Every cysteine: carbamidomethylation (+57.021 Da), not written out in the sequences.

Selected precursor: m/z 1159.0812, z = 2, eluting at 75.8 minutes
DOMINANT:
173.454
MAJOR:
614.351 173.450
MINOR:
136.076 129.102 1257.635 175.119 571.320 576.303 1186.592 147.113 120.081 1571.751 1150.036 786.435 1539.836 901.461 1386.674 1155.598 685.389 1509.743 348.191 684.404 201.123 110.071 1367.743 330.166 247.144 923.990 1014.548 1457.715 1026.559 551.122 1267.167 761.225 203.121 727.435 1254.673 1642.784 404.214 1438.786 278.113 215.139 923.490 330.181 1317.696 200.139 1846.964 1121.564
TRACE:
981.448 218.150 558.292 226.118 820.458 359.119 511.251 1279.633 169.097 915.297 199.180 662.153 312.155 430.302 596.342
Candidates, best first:
- FVTLDVANAEAGDLDTAPLGEAK - very strong
Modified residues: none
Precursor mass error: -0.3 ppm
Share of listed intensity explained: 40%
Protein: 50S ribosomal protein L3 (SMUL_2703, A0AA86ANU7)
Residues: 70-92
Stretches of unproven order: F1-V2, L4-D5, G12-D13, P18-L19, G20-E21
Ion assignments:
147.113 y1
218.150 y2
404.214 y4
614.351 y6
685.389 y7
786.435 y8
901.461 y9
1014.548 y10
1186.592 y12
1257.635 y13
1386.674 y14
1457.715 y15
1571.751 y16
1642.784 y17
247.144 b2
348.191 b3
576.303 b5
129.102 y1-H2O
200.139 y2-H2O
201.123 y2-NH3
330.166 y3-NH3
596.342 y6-H2O
330.181 b3-H2O
558.292 b5-H2O
120.081 imm F

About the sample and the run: Organisms in this study: Sulfurospirillum multivorans and Sulfurospirillum cavolei NBRC 109482. Peptides were produced with trypsin as the protease. Spectra from Orbitrap Fusion, fragmentation method HCD.